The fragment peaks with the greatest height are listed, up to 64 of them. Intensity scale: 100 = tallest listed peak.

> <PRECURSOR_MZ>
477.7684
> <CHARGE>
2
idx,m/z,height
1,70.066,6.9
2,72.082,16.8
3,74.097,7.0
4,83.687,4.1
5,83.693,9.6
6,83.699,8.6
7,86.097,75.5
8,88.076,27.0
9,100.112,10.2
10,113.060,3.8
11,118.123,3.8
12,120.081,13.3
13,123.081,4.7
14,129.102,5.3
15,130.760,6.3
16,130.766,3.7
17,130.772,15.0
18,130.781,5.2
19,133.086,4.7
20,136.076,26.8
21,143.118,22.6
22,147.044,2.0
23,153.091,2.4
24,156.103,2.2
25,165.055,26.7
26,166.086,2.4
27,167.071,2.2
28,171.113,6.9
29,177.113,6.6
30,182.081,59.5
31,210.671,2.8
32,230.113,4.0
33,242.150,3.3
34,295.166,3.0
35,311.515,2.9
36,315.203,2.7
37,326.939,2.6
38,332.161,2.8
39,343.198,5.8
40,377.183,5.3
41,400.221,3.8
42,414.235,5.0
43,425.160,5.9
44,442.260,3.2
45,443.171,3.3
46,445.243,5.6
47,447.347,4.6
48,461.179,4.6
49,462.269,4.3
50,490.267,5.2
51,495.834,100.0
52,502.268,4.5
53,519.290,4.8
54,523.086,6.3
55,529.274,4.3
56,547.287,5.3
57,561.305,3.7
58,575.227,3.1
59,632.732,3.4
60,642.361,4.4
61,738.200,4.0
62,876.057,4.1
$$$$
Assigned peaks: Imm-V 72.082; Imm-L/I 86.097; Imm-F 120.081; Imm-Y 136.076; a2 143.118; b2 171.113; y1 182.081; internal ATG 230.113; b3 242.150; y2 295.166; a4 315.203; b4 343.198; b5 400.221; b7-H2O 642.361
Putative IDs: {"AVATGLFLY": "firm"}
Explained intensity: 40%
Cleavages seen: 6 of 8
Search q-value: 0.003
Protein: Zinc transporter ZIP4 (SLC39A4, Q6P5W5)
Location: 591-599
Species: Homo sapiens

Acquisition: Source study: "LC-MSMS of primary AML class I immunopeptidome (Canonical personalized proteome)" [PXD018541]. The sample was prepared from Homo sapiens. Experimental condition: material: leukemic blasts; clinical group: acute myeloid leukemia; extract: MHC class I peptides. The peptides were not produced by a protease digestion step. Analysis was carried out on Q Exactive HF.